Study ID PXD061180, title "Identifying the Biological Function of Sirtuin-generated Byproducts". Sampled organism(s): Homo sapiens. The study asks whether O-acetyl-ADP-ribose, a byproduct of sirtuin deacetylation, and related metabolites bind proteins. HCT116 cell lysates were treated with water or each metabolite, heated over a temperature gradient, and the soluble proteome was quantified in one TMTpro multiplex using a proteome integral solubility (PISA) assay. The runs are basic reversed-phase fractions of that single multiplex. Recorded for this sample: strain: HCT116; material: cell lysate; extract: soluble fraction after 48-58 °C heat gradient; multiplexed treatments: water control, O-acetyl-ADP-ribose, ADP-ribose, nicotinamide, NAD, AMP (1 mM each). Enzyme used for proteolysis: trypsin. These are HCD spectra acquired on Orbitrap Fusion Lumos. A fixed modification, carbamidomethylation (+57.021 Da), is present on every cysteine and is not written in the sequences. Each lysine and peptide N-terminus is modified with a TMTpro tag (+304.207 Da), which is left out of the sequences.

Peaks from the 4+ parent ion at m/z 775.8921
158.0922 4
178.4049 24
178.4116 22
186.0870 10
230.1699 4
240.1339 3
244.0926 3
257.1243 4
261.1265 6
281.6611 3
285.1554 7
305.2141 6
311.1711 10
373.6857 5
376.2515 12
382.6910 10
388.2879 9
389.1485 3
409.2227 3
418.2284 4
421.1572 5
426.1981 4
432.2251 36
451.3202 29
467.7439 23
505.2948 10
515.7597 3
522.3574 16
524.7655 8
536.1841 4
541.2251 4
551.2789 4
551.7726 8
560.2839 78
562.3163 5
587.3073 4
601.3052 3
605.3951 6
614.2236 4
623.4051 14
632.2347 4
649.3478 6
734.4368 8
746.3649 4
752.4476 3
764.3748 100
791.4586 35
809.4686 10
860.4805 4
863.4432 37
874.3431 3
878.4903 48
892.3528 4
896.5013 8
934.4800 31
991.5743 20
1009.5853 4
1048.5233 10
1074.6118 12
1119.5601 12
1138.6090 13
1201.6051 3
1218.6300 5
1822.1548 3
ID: unassigned